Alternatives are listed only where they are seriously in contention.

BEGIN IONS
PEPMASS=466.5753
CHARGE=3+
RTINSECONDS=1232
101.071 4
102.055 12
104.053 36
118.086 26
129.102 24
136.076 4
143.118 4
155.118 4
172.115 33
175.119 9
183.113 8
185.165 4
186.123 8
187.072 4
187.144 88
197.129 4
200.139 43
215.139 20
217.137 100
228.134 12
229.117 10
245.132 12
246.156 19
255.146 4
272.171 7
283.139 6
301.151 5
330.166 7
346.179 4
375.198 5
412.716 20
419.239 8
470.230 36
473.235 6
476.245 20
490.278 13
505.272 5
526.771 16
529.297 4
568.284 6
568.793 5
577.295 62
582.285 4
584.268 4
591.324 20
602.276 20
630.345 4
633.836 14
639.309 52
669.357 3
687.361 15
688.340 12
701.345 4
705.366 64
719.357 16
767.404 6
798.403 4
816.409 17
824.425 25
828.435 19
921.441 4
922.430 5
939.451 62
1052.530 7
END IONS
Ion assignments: 102.055 [imm E], 104.053 [imm M], 136.076 [imm Y], 175.119 [y1], 186.123 [internal-GK], 187.144 [internal-IT-CO], 197.129 [internal-IT-H2O], 215.139 [internal-IT], 217.137 [a2], 229.117 [internal-ID], 245.132 [b2], 246.156 [y2], 301.151 [internal-DGK], 330.166 [internal-TID], 346.179 [b3], 375.198 [y3], 412.716 [y7++], 470.230 [y8++], 476.245 [y4], 526.771 [y9++], 568.284 [y10-H2O++], 577.295 [y10++], 633.836 [y11++], 639.309 [y5], 767.404 [y6], 824.425 [y7], 921.441 [y8-H2O], 922.430 [y8-NH3], 939.451 [y8], 1052.530 [y9]
Peptide call: MITIDGKYTEAR
Confidence: 99%
Formula: C60H100N16O20S; Precursor error: +1.4 ppm; Bonds covered: 11 of 11; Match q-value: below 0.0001; Order not fixed by the main ion series: none
Further peaks fit a co-eluting peptide: NLNTAFPR (2+, m/z 466.75): 228.134 [b2], 272.171 [y2], 419.239 [y3], 490.278 [y4], 591.324 [y5], 705.366 [y6]

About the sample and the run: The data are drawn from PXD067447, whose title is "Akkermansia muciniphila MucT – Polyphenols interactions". Sample from Akkermansia muciniphila ATCC BAA-835. Experimental condition: strain: MucT (ATCC BAA-835); material: cells; medium: basal medium; treatment: vehicle control; time: 21 h. The protein sample was treated with trypsin for digestion. Mass spectrometer: Orbitrap Exploris 480. Fragmentation method: HCD.